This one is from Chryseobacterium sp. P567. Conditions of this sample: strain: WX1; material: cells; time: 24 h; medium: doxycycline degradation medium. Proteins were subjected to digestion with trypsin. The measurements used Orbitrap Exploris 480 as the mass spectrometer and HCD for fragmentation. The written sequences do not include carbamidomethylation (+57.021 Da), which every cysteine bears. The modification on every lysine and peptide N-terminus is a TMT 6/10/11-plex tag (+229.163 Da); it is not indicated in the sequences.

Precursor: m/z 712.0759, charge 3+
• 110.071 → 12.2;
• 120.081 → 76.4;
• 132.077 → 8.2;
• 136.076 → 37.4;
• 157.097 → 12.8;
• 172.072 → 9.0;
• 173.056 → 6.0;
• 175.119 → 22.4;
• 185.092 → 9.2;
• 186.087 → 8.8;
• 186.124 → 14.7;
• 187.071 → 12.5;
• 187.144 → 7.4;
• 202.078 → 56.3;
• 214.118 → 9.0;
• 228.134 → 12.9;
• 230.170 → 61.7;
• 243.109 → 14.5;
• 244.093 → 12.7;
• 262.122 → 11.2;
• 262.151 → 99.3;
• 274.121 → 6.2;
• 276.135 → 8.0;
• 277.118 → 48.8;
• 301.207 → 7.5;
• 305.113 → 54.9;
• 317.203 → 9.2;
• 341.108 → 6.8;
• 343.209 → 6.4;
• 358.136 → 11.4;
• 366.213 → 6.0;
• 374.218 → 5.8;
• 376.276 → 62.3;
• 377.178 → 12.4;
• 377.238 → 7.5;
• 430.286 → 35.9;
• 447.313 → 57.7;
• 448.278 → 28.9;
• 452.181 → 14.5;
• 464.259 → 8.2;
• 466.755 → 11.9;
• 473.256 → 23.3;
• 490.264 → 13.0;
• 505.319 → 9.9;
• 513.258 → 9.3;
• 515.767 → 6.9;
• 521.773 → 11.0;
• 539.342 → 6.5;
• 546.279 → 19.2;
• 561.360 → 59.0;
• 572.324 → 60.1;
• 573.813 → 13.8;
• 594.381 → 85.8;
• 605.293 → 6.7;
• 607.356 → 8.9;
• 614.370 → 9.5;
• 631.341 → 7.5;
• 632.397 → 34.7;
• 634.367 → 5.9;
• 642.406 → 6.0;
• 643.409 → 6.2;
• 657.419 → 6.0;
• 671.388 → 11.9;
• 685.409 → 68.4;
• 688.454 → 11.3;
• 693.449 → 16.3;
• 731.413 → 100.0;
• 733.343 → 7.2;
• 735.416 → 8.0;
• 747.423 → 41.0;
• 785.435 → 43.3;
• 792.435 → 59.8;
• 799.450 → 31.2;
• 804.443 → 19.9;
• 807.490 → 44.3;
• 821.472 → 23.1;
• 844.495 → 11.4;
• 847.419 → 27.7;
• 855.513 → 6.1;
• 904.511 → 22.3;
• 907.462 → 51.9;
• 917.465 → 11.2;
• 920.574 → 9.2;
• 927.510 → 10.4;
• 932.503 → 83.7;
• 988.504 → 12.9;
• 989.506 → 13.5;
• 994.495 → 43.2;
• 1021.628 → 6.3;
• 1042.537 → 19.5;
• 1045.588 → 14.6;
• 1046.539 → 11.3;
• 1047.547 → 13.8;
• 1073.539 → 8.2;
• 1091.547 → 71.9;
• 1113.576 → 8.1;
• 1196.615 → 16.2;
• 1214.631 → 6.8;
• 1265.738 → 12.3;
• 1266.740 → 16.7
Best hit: GGEVLNQDATINVFAK - probable
Modifications: only the fixed ones | Molecular formula: C89[13C]8H158N22[15N]2O29 | Monoisotopic mass: 2133.1836 Da | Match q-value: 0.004 | Neutral mass: 2133.206 Da | Residues whose order the peaks leave open: G1-E3
Annotated peaks: 120.081: imm. F, 230.170: cleaved tag, 358.136: int. NQD, 376.276: y(1), 430.286: y(2)-NH3, 447.313: y(2), 473.256: b(3), 572.324: b(4), 594.381: y(3), 685.409: b(5), 693.449: y(4), 799.450: b(6), 807.490: y(5), 920.574: y(6), 927.510: b(7), 1021.628: y(7), 1042.537: b(8), 1113.576: b(9), 1196.615: b(10)-H2O, 1214.631: b(10)